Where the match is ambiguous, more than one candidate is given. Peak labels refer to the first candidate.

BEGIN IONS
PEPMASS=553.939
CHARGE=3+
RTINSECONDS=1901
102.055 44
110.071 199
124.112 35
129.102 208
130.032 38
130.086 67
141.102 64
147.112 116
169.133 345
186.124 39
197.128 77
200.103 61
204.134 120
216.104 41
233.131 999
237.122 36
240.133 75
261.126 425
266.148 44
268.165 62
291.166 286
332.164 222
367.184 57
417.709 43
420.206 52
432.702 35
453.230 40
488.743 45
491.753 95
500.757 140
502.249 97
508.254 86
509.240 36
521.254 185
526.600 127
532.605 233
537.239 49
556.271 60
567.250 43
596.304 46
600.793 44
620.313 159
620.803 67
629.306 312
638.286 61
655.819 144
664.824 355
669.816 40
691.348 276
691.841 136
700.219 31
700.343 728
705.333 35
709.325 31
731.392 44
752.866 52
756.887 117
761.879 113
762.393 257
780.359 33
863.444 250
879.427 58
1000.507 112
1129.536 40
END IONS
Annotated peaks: 147.112 (y1 +K); 204.134 (y2 +G); 291.166 (y3 +S); 420.206 (y4 +E); 521.254 (y5 +T); 762.393 (y8 +AAV); 863.444 (y9 +T); 1000.507 (y10 +H); 500.757 (y10 2+); 1129.536 (y11 +E); 600.793 (y12 2+ +A); 629.306 (y13 2+ +G); 664.824 (y14 2+ +A); 700.343 (y15 2+ +A); 756.887 (y16 2+ +L); 261.126 (b2 +M[Oxidation]L); 332.164 (b3 +A); 620.803 (b13 2+); 129.102 (y1-H2O); 130.086 (y1-NH3); 186.124 (y2-H2O); 491.753 (y10-H2O 2+); 556.271 (y11-H2O 2+); 655.819 (y14-H2O 2+); 197.128 (b2-CH4SO); 268.165 (b3-CH4SO); 596.304 (b7-CH4SO); 233.131 (a2); 532.605 (parent-CH4SO 3+); 200.103 (internal AAG); 102.055 (immonium E); 110.071 (immonium H)
Sequence: M[Oxidation]LAAGAEHTAAVTESGK
Match confidence: almost certain, 99%
Mods: oxidation on M1; Explained intensity: 72%; Source protein: RCC1-like domain-containing protein (AXG93_4080s1070, A0A176VV40); Location: 176-192; Protein's organism: Marchantia polymorpha; Order taken from the database: A10-V12

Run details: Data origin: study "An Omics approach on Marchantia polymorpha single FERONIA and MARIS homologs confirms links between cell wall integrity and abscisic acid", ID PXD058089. Taxonomy: Marchantia polymorpha. Sample conditions: run type: fraction series; material: thallus with rhizoids; pooled conditions: Tak-1, Tak-2, Mpfer-1, Mpmri-1; extract: strong cation exchange fractionation; fraction: SCX fraction 6. Protein digestion was performed with trypsin. Fragmentation by HCD; spectra measured on Q Exactive Plus.